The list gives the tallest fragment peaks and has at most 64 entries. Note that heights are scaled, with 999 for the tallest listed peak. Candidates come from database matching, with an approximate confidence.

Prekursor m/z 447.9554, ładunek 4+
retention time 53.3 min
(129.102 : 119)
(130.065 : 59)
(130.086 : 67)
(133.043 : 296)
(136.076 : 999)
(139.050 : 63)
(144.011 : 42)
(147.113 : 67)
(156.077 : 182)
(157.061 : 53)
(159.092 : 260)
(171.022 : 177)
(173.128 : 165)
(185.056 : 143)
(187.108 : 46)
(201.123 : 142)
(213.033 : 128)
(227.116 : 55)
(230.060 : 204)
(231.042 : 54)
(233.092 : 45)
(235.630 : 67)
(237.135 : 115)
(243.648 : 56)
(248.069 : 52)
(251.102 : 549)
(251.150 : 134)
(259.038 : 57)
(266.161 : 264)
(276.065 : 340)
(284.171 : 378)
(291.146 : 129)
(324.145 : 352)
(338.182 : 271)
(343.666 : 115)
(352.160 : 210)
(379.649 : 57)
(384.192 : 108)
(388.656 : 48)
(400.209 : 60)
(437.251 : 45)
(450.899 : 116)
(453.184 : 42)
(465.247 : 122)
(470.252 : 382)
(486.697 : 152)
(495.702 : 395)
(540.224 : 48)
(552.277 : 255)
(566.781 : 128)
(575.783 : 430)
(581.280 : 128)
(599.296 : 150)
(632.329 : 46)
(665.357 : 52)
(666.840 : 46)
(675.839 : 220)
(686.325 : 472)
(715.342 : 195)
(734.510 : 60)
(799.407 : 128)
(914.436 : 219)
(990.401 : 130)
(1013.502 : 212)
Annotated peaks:
ion	m/z
y1 +K	147.113
y2 +H	284.171
y3 +W	470.252
y3 2+	235.630
y4 +E	599.296
y5 +S	686.325
y5 2+	343.666
y6 +I	799.407
y6 2+	400.209
y7 +D	914.436
y8 +V	1013.502
y9 2+ +H	575.783
y9 3+	384.192
y10 2+ +L	632.329
y11 2+ +S	675.839
y11 3+	450.899
b2 +C[Carbamidomethyl]D	276.065
b6 2+	388.656
b8 +VD	990.401
b8 2+	495.702
y1-H2O	129.102
y1-NH3	130.086
y2-H2O	266.161
y3-NH3 2+	227.116
y4-H2O	581.280
y4-H2O 2+	291.146
y9-H2O 2+	566.781
y11-H2O 2+	666.840
b6-H2O 2+	379.649
b8-H2O 2+	486.697
a1	133.043
a2	248.069
int. SL-CO	173.128
int. SL	201.123
int. YS-H2O	233.092
int. HV	237.135
int. YS	251.102
int. LH	251.150
int. WH	324.145
int. SLH	338.182
int. HVD	352.160
int. SLHV	437.251
int. EWH	453.184
int. LHVD	465.247
int. SEWH	540.224
imm. Y	136.076
imm. W	159.092
Top hit: C[Carbamidomethyl]DYSLHVDISEWHK (confidence 99%)
Molecular formula: C79H113N21O25S
Intensity explained: 83%
Bonds covered: 12 of 13
Species: Homo sapiens
Precursor neutral mass: 1787.792 Da
Residues the ladder does not order: C1-D2

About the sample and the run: The sample was prepared from Homo sapiens. Sample conditions: strain: HCA2-hTert; material: primary fibroblasts; genotype: wild type; treatment: heavy SILAC labeling (13C6 Arg, 13C6 Lys); time: 4 days of labeling; medium: SILAC MEM with 15% dialyzed FBS; setting: confluent quiescent culture; fraction: 4. Precursors were fragmented using HCD.